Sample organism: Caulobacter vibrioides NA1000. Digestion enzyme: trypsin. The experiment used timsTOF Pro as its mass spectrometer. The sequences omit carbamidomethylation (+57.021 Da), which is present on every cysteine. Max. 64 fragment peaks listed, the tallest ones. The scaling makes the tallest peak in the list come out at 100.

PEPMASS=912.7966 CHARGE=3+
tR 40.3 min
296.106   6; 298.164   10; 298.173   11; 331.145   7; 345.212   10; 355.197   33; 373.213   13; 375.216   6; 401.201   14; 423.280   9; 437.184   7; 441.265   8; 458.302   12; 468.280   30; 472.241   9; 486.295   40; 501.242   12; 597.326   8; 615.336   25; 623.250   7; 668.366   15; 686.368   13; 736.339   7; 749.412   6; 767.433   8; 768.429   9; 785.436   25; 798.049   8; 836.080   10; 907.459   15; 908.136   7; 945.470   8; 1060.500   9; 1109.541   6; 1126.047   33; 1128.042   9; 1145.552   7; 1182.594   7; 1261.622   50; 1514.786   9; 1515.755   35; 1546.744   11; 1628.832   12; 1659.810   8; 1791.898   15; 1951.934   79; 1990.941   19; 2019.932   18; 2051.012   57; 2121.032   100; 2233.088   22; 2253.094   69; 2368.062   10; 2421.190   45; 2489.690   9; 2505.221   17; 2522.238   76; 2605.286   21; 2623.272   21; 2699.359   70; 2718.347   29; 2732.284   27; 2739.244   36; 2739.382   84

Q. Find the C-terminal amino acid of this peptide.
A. L/I (leucine or isoleucine).

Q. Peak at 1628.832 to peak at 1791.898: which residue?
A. The spacing comes out at 163.066. That corresponds to tyrosine (Y), residue mass 163.063.

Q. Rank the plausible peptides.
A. LTTGIEAVCYIPGEGHNLQEHSVVL
Estimated confidence: 99%
Runners-up: nothing close

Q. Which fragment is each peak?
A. 298.173 b3-H2O; 331.145 int AVC; 345.212 a4; 355.197 b4-H2O; 373.213 b4; 401.201 int TGIE; 437.184 int CYI; 468.280 b5-H2O; 486.295 b5; 597.326 b6-H2O; 615.336 b6; 668.366 b7-H2O; 686.368 b7; 767.433 b8-H2O; 785.436 b8; 945.470 b9; 1126.047 y20++; 1182.594 y21++; 1261.622 y23++; 1515.755 y14; 1628.832 y15; 1791.898 y16; 1951.934 y17; 2051.012 y18; 2233.088 y20-H2O; 2421.190 y22; 2505.221 y23-NH3; 2522.238 y23; 2605.286 b24; 2623.272 y24

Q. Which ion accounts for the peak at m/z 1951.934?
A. At m/z 1951.934 the ion is y17, which denotes the last 17 residues (CYIPGEGHNLQEHSVVL), charge 1+.